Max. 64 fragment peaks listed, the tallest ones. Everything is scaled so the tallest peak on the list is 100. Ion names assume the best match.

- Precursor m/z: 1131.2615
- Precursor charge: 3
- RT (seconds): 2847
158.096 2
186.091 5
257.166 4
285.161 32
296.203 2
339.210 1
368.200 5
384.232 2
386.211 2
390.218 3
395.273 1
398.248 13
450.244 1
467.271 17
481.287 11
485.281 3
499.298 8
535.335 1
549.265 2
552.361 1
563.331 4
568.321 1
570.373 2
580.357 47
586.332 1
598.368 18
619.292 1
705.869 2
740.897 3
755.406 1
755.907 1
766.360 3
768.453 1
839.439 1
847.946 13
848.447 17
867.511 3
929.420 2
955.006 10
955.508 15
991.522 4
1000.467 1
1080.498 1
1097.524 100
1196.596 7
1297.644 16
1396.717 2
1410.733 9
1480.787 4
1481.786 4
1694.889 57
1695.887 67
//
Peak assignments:
- y3 +SQR, 390.22
- y5 +ND, 619.29
- y6 +F, 766.36
- y7 +Y, 929.42
- y8 +A, 1000.47
- y9 +P, 1097.52
- y9^2, 549.27
- y10 +V, 1196.60
- y11 +T, 1297.64
- y12 +I, 1410.73
- y12^2, 705.87
- y13^2 +V, 755.41
- b18^2, 991.52
- y1-NH3, 158.10
- y9-NH3, 1080.50
- y13^2 13C, 755.91
Best candidate: KMKETAEAYLGQPVKHAVITVPAYFNDSQR (about even)
Measured neutral mass: 3390.763 Da

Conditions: The sample was taken from Homo sapiens. These are HCD spectra.